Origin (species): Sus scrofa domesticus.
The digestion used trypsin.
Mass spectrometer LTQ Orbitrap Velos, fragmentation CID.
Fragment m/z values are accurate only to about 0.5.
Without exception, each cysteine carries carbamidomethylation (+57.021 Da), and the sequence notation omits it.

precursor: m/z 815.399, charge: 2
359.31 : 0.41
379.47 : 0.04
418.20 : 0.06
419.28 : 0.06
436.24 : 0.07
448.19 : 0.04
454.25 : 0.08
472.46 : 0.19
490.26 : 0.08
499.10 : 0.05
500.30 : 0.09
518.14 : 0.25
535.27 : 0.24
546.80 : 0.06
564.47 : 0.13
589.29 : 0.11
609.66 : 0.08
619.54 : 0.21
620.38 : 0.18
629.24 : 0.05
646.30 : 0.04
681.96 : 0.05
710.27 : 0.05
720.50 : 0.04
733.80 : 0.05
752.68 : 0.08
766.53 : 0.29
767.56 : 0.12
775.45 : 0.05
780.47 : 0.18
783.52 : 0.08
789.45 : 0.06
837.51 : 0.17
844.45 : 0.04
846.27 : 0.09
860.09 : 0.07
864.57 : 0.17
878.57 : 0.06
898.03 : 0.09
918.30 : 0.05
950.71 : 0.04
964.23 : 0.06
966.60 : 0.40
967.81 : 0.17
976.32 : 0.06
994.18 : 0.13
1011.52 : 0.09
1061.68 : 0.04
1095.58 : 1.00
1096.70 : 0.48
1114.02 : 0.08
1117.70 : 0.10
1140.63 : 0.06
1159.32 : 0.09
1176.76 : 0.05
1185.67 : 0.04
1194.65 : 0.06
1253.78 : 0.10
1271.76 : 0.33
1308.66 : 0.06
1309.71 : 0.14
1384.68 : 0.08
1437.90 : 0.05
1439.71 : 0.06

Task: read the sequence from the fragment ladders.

At charge 2+, a precursor m/z of 815.399 gives a neutral mass of 1628.783 Da.

y ions read from the C-terminal end; the starting point is water plus a proton (19.018):
y 359.31: +340.29 = residues left unassigned
y 472.46: +113.15 = L/I
y 619.54: +147.08 = F
y 766.53: +146.99 = F
y 837.51: +70.98 = A
y 966.60: +129.09 = E
y 1095.58: +128.98 = E
y 1194.65: +99.07 = V
y 1308.66: +114.01 = N
Last y -> MH+ (whole peptide): 321.13 = residues left unassigned

Take a proton (1.007) as the start and read the b series from the N-terminus:
b 436.24: +435.23 = residues left unassigned
b 535.27: +99.03 = V
b 864.57: +329.30 = residues left unassigned
b 1011.52: +146.95 = F
b 1271.76: +260.24 = a gap that could be E + M, or F + L/I, or L/I + M(+15.99), or P + Y
b 1384.68: +112.92 = L/I
Delta (MH+ - H2O - last b): 227.10 = a gap that could be A + R, or K/Q + V, or L/I + N

What the steps support is [321.13]NVEEAFFLL[227.10]; they leave the rest open. L is written for L/I.

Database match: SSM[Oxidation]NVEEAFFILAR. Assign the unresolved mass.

321.13 Da is SSM[Oxidation], whose residues add up to 321.099.
227.10 Da is AR, whose residues add up to 227.138.
The peptide's calculated mass is 1628.787 Da.

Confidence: 99%
Fragment ions:
359.31 y3
418.20 b4-H2O
436.24 b4
454.25 y4-H2O
472.46 y4
518.14 b5-NH3
535.27 b5
619.54 y5
646.30 b6-H2O
766.53 y6
767.56 y6 M+1
775.45 b7-H2O
837.51 y7
846.27 b8-H2O
864.57 b8
966.60 y8
1011.52 b9
1095.58 y9
1096.70 y9 M+1
1140.63 b10-H2O
1176.76 y10-H2O
1194.65 y10
1253.78 b11-H2O
1271.76 b11
1308.66 y11
1384.68 b12